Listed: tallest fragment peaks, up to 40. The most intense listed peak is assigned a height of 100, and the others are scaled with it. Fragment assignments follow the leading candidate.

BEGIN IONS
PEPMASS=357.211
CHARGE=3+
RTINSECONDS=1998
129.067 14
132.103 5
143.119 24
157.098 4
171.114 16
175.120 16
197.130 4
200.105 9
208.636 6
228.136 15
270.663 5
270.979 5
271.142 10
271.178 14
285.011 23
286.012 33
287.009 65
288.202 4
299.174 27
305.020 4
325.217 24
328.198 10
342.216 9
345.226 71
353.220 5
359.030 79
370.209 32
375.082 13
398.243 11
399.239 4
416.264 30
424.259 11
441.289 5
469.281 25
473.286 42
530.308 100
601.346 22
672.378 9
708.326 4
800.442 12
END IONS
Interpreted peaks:
530.308 → y6
345.226 → y3
473.286 → y5
416.264 → y4
299.174 → int. AVGA
469.281 → b6
143.119 → a2
601.346 → y7
171.114 → b2
175.120 → y1
228.136 → int. AVG
129.067 → int. GA
271.178 → y2-NH3
800.442 → y10
398.243 → b5
271.142 → int. GAAA
328.198 → y3-NH3
200.105 → int. GAA
672.378 → y8
208.636 → y4++
399.239 → y4-NH3
288.202 → y2
157.098 → int. VG
Proposed sequence: VAVGAAAGGAGLR
Confidence: very high
Mods: none; Formula: C45H80N16O14; Theoretical neutral mass: 1068.6040 Da; Backbone bonds with an ion: 10 of 12; Organism: Homo sapiens; Precursor neutral mass: 1068.611 Da

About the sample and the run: Taxon: Homo sapiens. Enzymatic digestion was performed using trypsin. Precursor fragmentation: HCD.